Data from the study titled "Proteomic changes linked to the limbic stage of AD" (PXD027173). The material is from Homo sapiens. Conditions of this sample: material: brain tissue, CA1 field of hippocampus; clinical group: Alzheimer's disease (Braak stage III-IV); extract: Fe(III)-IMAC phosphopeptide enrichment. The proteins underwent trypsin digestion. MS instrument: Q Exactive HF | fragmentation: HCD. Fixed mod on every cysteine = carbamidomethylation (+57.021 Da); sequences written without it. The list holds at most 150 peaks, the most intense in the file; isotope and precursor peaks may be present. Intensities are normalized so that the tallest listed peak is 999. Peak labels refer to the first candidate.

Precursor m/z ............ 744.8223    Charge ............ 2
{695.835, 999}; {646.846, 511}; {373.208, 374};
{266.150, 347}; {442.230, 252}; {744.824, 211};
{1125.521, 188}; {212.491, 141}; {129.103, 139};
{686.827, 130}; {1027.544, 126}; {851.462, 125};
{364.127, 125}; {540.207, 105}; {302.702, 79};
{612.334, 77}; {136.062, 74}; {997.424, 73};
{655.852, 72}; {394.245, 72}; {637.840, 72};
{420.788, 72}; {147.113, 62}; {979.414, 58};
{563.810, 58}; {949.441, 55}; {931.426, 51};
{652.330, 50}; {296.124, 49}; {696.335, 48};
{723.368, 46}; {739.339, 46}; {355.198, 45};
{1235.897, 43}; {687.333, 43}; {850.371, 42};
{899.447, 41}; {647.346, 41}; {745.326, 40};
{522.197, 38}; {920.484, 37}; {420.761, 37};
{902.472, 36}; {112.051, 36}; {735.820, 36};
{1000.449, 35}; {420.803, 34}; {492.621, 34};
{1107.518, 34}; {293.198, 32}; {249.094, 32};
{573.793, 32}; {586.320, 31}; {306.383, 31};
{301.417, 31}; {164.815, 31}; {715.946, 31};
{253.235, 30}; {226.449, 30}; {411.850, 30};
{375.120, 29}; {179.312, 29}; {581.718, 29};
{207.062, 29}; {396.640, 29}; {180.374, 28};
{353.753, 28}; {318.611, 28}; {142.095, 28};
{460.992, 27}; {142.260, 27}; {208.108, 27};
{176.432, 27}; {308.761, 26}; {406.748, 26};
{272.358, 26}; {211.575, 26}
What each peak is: y1-H2O = 129.103; y1 = 147.113; b3-H3PO4 = 266.150; y3-H2O = 355.198; b3 = 364.127; y3 = 373.208; b4-H3PO4 = 394.245; y4-H3PO4 = 442.230; y4-H2O = 522.197; y4 = 540.207; y10-H3PO4 2+ = 563.810; y11-H3PO4 2+ = 612.334; b6-H3PO4 = 652.330; prec-H3PO4 2+ = 695.835; prec-H3PO4 2+ 13C = 696.335; b7-H3PO4 = 723.368; prec-H2O 2+ = 735.820; y6 = 739.339; prec 2+ = 744.824; prec 2+ 13C = 745.326; y7-H2O = 850.371; b8-H3PO4 = 851.462; y8-H3PO4 = 899.447; b8-H2O = 931.426; b8 = 949.441; y8-H2O = 979.414; y8 = 997.424; y9-H3PO4 = 1027.544; y9-H2O = 1107.518; y9 = 1125.521
Top hit: S[Phospho]PVKEEAKS[Phospho]PEK, probability 99%
Molecular formula: C57H99N15O27P2; Theoretical neutral mass: 1487.6310 Da; Precursor error: -0.6 ppm; Bonds covered: 6 of 11; Protein match: Neurofilament heavy polypeptide (NEFH, P12036); Organism: Homo sapiens; Residues whose order the peaks leave open: S1-V3, A7-K8, P10-E11